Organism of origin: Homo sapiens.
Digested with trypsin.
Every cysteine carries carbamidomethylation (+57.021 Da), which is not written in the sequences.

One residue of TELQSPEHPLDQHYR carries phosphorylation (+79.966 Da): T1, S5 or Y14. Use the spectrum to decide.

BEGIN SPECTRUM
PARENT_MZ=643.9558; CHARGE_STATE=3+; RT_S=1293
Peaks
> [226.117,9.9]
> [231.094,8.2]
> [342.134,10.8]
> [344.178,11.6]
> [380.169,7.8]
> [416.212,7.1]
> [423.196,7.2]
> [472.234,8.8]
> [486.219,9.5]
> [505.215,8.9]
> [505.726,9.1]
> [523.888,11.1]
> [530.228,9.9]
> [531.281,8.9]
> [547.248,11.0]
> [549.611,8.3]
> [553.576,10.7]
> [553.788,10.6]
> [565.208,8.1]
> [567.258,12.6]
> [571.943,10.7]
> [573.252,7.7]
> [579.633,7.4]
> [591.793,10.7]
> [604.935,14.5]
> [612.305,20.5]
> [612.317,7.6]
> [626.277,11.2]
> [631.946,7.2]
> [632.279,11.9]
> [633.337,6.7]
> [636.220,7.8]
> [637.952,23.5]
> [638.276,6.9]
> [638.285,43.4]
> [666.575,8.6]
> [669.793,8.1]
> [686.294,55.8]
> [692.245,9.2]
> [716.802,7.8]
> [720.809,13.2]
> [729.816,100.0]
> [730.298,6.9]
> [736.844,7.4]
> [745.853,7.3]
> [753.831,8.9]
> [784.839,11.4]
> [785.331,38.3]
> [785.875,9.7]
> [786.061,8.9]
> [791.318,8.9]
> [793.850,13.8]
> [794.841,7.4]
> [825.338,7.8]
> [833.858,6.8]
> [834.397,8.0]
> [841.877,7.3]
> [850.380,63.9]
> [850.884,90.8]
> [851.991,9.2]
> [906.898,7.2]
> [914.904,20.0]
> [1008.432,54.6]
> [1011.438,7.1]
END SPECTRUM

Answer: Y14 (TELQSPEHPLDQHY(ph)R). The observation of y4++ at 342.134, y10++ at 686.294 and y7 at 1008.432 is consistent with Y14 and inconsistent with S5. The modification must be on Y14, not on T1, to fit y10++ at 686.294, y11++ at 729.816 and y13++ at 850.380.

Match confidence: confident, 99%
Annotated peaks: 231.09 b2, 342.13 y4++, 344.18 b3, 472.23 b4, 567.26 y13+++, 573.25 y8++, 637.95 p-H2O+++, 638.28 p-NH3+++, 638.29 p-H2O+++ iso1, 686.29 y10++, 720.81 y11-H2O++, 729.82 y11++, 784.84 y12-H2O++, 785.33 y12-NH3++, 793.85 y12++, 841.88 y13-NH3++, 850.38 y13++, 850.88 y13++ iso1, 914.90 y14++, 1008.43 y7